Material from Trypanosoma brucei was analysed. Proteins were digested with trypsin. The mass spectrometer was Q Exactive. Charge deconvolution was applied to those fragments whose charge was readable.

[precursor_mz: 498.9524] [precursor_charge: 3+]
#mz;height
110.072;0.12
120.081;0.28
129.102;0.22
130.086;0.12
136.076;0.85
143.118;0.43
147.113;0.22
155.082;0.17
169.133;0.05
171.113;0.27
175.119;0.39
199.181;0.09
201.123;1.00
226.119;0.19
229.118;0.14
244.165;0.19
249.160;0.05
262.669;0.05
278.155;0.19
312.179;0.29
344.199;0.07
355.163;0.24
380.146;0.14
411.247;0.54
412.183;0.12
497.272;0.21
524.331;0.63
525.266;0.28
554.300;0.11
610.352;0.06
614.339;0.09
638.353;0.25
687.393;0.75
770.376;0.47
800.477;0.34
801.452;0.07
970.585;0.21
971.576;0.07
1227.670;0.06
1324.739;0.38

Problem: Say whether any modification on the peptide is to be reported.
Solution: None.

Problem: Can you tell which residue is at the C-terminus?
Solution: Arginine (R).

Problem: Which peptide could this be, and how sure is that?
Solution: VAPGAEGLLYLVHR (high, 99%)

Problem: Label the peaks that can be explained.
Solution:
| m/z | ion |
|---|---|
| 175.119 | y1 +R |
| 312.179 | y2 +H |
| 411.247 | y3 +V |
| 524.331 | y4 +L |
| 262.669 | y4^2 |
| 687.393 | y5 +Y |
| 344.199 | y5^2 |
| 800.477 | y6 +L |
| 970.585 | y8 +GL |
| 614.339 | y11^2 +GAE |
| 1324.739 | y12 +P |
| 171.113 | b2 +VA |
| 525.266 | b6 |
| 143.118 | a2 |
| 497.272 | a6 |
| 155.082 | int. PG |
| 226.119 | int. APG |
| 355.163 | int. PGAE |
| 412.183 | int. PGAEG |
| 110.072 | immonium H |
| 136.076 | immonium Y |

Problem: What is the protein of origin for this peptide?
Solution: Uncharacterized protein (Tb11.01.1540, Q383V1), residues 462 to 475.

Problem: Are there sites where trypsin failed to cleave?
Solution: None present.

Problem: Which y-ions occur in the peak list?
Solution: y1, y2, y3, y4, y5, y6, y8, y11 and y12.